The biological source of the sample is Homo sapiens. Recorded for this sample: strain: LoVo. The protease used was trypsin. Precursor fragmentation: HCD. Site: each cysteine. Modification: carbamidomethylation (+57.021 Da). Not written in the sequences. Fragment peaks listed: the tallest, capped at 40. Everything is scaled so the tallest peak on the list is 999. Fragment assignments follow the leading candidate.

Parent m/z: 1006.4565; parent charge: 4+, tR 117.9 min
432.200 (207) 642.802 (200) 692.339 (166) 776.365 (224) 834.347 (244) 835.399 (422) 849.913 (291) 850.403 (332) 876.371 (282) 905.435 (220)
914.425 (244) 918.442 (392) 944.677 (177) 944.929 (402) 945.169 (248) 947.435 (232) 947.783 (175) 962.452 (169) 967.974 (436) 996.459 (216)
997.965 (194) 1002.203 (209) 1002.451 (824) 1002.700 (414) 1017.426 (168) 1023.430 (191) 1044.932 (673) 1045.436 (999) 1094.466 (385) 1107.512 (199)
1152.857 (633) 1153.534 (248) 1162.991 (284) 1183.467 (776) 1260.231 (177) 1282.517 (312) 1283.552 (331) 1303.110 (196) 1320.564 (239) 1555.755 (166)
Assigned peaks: 432.200: y3+, 642.802: b11++, 692.339: b12++, 834.347: b7+, 849.913: b15++, 876.371: y6+, 914.425: b25+++, 918.442: b16++, 947.435: b8+, 967.974: b17++, 1002.203: precursor-NH3++++, 1002.451: precursor-NH3++++ isotope, 1002.700: precursor-NH3++++ 2nd isotope, 1023.430: y7+, 1044.932: y17++, 1045.436: y17++ isotope, 1094.466: y18++, 1162.991: y19++, 1183.467: y8+, 1282.517: y9+, 1283.552: b33+++, 1320.564: y22++
Leading candidate: TFSTMHELVTHVSVEHVGGPEQSNHVCFWEECPR, 90%
Modified residues: only the fixed ones
Elemental formula: C174H256N50O55S3
Error: +0.9 ppm
Matched intensity: 65%
Backbone bonds with an ion: 13 of 33
Source protein: Zinc finger protein ZIC 2 (ZIC2, O95409)
Position in protein: 276-309
Organism: Homo sapiens
Precursor neutral mass: 4021.797 Da